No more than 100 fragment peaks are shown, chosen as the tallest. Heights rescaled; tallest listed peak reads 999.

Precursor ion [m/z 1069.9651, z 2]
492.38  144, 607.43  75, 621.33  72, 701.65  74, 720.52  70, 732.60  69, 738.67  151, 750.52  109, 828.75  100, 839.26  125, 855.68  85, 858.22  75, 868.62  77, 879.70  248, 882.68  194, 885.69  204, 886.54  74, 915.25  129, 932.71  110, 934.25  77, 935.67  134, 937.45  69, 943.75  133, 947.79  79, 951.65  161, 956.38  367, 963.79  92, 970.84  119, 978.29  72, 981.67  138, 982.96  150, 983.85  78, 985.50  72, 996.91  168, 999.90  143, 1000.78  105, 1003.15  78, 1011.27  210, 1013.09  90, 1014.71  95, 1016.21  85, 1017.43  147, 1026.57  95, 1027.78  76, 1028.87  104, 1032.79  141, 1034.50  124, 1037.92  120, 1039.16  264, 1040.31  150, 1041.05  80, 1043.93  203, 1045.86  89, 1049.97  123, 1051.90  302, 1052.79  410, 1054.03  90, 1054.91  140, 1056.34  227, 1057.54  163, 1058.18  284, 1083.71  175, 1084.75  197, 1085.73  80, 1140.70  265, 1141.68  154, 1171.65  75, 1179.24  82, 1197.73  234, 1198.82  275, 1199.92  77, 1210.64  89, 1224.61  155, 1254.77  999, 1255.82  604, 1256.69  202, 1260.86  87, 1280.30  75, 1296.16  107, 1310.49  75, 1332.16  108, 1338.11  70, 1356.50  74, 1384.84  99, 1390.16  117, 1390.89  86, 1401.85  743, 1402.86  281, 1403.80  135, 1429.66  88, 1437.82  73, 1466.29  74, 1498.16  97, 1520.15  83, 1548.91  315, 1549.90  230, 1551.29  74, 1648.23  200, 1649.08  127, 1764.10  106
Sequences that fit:
  DIFSQFFGGGGFEEESEEK (confidence 99%)
Formula: C96H131N21O35; Precursor mass error: +1.9 ppm; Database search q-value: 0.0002; Precursor neutral mass: 2137.916 Da; Residues the ladder does not order: D1-I2, S16-K19
Assignments:
492.38 → y4
750.52 → y6
879.70 → y7
1026.57 → y8
1083.71 → y9
1140.70 → y10
1197.73 → y11
1254.77 → y12
1401.85 → y13
701.65 → y13(2+)
1548.91 → y14
839.26 → y15(2+)
1764.10 → y16
882.68 → y16(2+)
956.38 → y17(2+)
738.67 → b6
885.69 → b7
1260.86 → b12
732.60 → y6-H2O
720.52 → b6-H2O
868.62 → b7-NH3
981.67 → b9-H2O
886.54 → b7 M+1
1141.68 → y10 M+1
1255.82 → y12 M+1
1402.86 → y13 M+1
1549.90 → y14 M+1

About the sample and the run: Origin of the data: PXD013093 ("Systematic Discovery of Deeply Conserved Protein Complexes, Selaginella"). Sample: Selaginella moellendorffii. Enzyme used for proteolysis: trypsin. Mass spectrometer: Orbitrap Fusion Lumos. The fragment scans are low resolution (about ±0.5 m/z).